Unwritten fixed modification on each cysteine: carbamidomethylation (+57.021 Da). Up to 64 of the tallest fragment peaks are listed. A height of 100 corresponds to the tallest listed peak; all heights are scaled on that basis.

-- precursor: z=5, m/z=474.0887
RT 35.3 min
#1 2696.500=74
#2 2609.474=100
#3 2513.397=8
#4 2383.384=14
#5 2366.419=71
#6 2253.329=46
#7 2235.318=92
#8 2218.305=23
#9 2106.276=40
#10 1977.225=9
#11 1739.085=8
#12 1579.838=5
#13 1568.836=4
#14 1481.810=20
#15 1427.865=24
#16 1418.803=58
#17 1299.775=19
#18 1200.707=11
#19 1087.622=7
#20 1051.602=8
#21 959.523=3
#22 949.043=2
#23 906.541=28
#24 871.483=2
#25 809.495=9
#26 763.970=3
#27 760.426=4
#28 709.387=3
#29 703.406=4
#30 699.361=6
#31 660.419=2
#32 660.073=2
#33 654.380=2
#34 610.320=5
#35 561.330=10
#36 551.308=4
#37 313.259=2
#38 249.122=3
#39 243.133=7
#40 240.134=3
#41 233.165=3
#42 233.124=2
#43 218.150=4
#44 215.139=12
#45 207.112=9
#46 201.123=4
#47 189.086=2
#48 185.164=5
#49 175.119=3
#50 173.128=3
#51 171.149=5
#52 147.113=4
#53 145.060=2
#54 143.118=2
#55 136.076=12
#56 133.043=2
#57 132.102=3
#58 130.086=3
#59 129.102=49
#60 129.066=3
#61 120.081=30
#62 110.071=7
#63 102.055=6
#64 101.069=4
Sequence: IEEQKIVVKVLKAQAQSQKAK
Confidence: secure
Runners-up: none close
Mods: none | Elemental formula: C105H188N30O31 | Mass error: +0.6 ppm | Share of listed intensity explained: 48% | Bond coverage: 13 of 20 | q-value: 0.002 | Protein: Large ribosomal subunit protein eL34 (Rpl34, Q9D1R9) | Protein positions: 97-117 | Species: Mus musculus | Residues whose order the peaks leave open: E3-K5, I6-V7, A13-Q14, A15-Q16, S17-K19
Annotated peaks:
101.069,imm(Q)
102.055,imm(E)
129.102,y1-H2O
130.086,y1-NH3
147.113,y1
201.123,y2-NH3
215.139,a2
218.150,y2
243.133,b2
561.330,y5
610.320,b5-H2O
760.426,y7
763.970,y14^2
959.523,y9
1087.622,y10
1200.707,y11
1299.775,y12
1427.865,y13
1739.085,y16
1977.225,y18-H2O
2106.276,y19-H2O
2235.318,y20-H2O
2253.329,y20
2366.419,p

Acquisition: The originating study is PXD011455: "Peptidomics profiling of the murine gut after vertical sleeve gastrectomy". Organism: Mus musculus. The sample: extract: 80% acetonitrile supernatant, HLB solid phase extraction, reduced and alkylated peptides. The analysis was done without digesting the sample with a protease. Which instrument? Q Exactive.